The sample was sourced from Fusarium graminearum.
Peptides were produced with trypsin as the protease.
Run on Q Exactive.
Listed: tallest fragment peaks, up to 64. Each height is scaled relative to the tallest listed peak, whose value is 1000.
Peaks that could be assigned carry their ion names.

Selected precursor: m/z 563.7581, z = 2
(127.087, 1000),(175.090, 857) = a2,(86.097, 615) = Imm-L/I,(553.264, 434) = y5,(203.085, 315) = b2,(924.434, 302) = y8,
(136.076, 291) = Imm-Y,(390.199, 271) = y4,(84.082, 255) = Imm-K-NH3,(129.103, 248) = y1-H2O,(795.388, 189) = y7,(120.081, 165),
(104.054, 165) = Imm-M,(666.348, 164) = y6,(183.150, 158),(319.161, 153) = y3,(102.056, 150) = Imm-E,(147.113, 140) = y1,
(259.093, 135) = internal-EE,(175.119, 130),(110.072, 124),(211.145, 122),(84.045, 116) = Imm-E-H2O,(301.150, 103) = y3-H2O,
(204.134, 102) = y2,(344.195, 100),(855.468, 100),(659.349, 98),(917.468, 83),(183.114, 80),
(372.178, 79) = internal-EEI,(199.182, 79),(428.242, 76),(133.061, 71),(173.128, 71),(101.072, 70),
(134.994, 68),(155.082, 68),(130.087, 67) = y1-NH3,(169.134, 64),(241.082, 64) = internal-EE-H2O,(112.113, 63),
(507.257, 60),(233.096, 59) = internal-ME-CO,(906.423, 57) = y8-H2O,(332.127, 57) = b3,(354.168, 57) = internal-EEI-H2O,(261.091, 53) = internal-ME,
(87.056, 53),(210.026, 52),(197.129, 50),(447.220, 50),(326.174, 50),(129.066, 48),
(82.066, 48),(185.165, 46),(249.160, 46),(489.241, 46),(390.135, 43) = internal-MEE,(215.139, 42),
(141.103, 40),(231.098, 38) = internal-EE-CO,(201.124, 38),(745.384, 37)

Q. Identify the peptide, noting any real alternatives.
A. AMEEIYAS[Formyl]GK (probable, 90%)

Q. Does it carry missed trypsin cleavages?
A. No site was missed.

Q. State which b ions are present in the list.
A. b2 and b3.